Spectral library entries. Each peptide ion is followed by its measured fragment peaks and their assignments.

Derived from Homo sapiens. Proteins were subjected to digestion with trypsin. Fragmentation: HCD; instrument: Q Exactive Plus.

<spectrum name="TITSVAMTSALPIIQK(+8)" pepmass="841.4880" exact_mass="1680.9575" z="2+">
<mz>155.128 159.092 159.114 169.134 171.077 173.129 183.150 185.093 187.110 187.144 189.087 197.129 201.070 201.124 211.145 213.087 215.139 217.082 229.120 242.150 258.145 265.178 266.157 270.146 283.184 286.103 298.176 304.115 316.187 324.230 341.183 359.195 367.195 371.193 385.212 396.269 403.219 442.232 452.287 466.269 474.291 484.278 537.302 555.311 575.286 605.409 606.408 639.329 639.822 719.493 769.377 777.394 790.527 877.557 926.325 978.611 992.451 1109.656 1180.688 1278.623 1279.680 1280.623 1366.790 1467.832</mz>
<I>9 6 6 7 11 11 11 6 6 85 12 6 15 14 14 6 51 14 9 8 6 6 11 18 17 24 7 10 17 6 7 7 17 6 29 23 6 7 13 9 6 18 8 13 9 8 100 7 13 19 6 8 15 27 9 35 8 28 60 17 11 6 8 9</I>
<ann>"y1" "" "" "" "int(TS-H2O)" "" "int(LP-CO)" "" "" "a2" "int(TS)" "b2-H2O" "" "" "int(LP)" "" "b2" "" "" "int(IQ)" "int(SVA)" "y2-H2O" "y2-NH3" "" "y2" "" "b3-H2O" "" "b3" "int(LPI)" "" "int(TSVA)" "" "" "b4-H2O" "y3" "b4" "" "int(PIIQ)" "" "" "b5-H2O" "" "b6-H2O" "" "" "y5" "" "" "y6" "" "" "y7" "y8" "" "y9" "" "y10" "y11" "" "" "" "y13" "y14"</ann>
</spectrum>
Reliability: firm, 99%

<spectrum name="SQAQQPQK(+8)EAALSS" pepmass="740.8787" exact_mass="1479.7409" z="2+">
<mz>157.061 157.134 173.129 175.072 181.061 183.077 185.129 193.082 199.071 200.103 201.124 216.098 217.130 226.118 240.098 257.124 270.145 272.125 287.135 299.062 304.162 306.166 311.136 328.162 338.184 362.228 398.168 408.234 415.194 432.220 491.274 517.261 521.320 524.272 525.243 526.227 530.270 538.780 543.252 543.778 552.781 562.309 565.790 579.298 579.788 588.301 633.346 713.392 744.389 746.430 761.405 818.428 833.463 889.468 920.501 938.504 960.501 1015.521 1033.504 1049.540 1104.555 1158.575 1175.589 1265.657</mz>
<I>9 7 10 17 12 7 9 64 11 20 30 100 7 22 9 16 7 6 40 6 13 8 8 27 10 29 8 7 27 15 13 26 9 6 7 13 11 8 38 8 30 20 7 8 9 19 61 9 7 50 7 7 22 11 7 43 9 12 12 13 20 6 50 8</I>
<ann>"" "int(AL-CO)" "int(LS-CO)" "y2-H2O" "" "" "int(AL)" "y2" "b2-NH3" "int(QA)" "int(LS)" "b2" "" "int(QP)" "" "int(QQ)" "" "int(EAA)" "b3" "" "" "y3" "" "int(QAQ)" "" "int(PQK(+8))" "b4-NH3" "int(K(+8)EAA)" "b4" "" "int(PQK(+8)E)" "b9^2" "" "" "b5-H2O" "b5-NH3" "" "" "b5" "b10-H2O^2" "b10^2" "int(PQK(+8)EA)" "" "b11-H2O^2" "b11-NH3^2" "b11^2" "int(PQK(+8)EAA)" "y7" "" "" "" "" "" "" "y9-H2O" "y9" "" "" "" "y10-NH3" "b10" "" "b11" "y12"</ann>
</spectrum>
Reliability: firm, 99%

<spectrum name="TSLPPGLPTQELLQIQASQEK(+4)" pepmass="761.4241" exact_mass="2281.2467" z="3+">
<mz>161.093 171.079 173.093 173.128 183.149 187.144 189.087 211.145 215.139 242.150 258.109 262.170 284.161 296.161 327.169 337.226 355.235 365.220 410.713 419.053 456.209 470.260 491.247 495.274 519.253 562.289 563.312 566.310 569.300 638.392 648.375 666.383 676.354 677.345 682.376 690.343 691.372 694.369 803.429 807.454 810.440 820.421 823.375 827.360 915.458 918.490 931.503 932.504 933.506 935.511 936.503 940.453 942.521 990.047 991.052 1033.516 1034.524 1037.494 1046.587 1048.597 1121.598 1174.659 1217.672 1234.666</mz>
<I>20 30 25 16 35 37 30 18 19 74 19 18 72 17 17 19 48 45 18 36 41 20 18 45 25 28 18 66 30 20 25 59 20 41 21 21 32 74 26 92 19 100 19 71 17 43 19 26 96 100 40 27 25 31 71 21 21 52 46 63 33 28 22 16</I>
<ann>"a2" "b2-H2O" "" "" "int(LP-CO)" "" "b2" "int(LP)" "" "int(LQ)" "int(QE)" "y2-H2O" "b3-H2O" "" "int(PTQ)" "" "int(LLQ)" "int(LPPG)" "" "" "int(PTQE)" "" "" "y4" "" "" "" "y5" "" "a7" "b7-H2O" "b7" "y6-H2O" "y6-NH3" "int(PTQELL)" "" "" "y6" "" "y7" "" "" "" "" "" "y8-NH3" "" "" "" "y8" "" "" "y17^2" "" "y18^2" "" "" "" "" "y9" "" "" "" "b12"</ann>
</spectrum>
Reliability: firm, 99%